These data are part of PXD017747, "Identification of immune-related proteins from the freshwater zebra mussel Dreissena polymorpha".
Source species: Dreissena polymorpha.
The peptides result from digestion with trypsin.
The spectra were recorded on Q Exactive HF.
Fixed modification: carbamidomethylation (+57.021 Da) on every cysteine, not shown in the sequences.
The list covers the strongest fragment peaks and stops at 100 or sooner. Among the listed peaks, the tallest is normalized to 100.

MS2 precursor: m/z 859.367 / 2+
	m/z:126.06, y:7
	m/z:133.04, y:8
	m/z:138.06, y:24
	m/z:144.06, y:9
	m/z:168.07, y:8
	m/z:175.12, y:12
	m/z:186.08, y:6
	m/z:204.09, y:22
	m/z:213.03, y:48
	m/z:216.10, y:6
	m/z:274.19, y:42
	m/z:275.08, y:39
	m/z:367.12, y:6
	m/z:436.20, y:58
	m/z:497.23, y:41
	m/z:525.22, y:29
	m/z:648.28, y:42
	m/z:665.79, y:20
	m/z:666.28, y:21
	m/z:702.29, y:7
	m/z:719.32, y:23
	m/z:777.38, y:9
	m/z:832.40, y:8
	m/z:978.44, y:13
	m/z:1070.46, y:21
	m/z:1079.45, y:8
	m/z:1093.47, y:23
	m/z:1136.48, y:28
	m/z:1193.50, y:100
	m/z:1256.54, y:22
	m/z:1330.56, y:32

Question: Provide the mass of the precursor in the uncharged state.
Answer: First m/z − 1.00728, then × 2: 1716.719 Da.

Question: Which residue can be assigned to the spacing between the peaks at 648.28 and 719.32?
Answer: The spacing of 71.04 matches alanine (A), whose residue mass is 71.04.

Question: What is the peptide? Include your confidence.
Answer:
* GGCLHGGSCIAPDTCR (confidence 99%)

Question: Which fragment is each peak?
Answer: y1 = 175.12, y3 = 436.20, y5 = 648.28, y6 = 719.32, y7 = 832.40, y10 = 1136.48, y11 = 1193.50, y12 = 1330.56, y12++ = 665.79, b3 = 275.08, b5 = 525.22, y6-NH3 = 702.29, a5 = 497.23, imm. C(cam) = 133.04, y12++ 13C = 666.28

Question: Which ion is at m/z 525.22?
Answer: The peak at m/z 525.22 comes from b5, that is, the first 5 residues (GGCLH), charge 1+.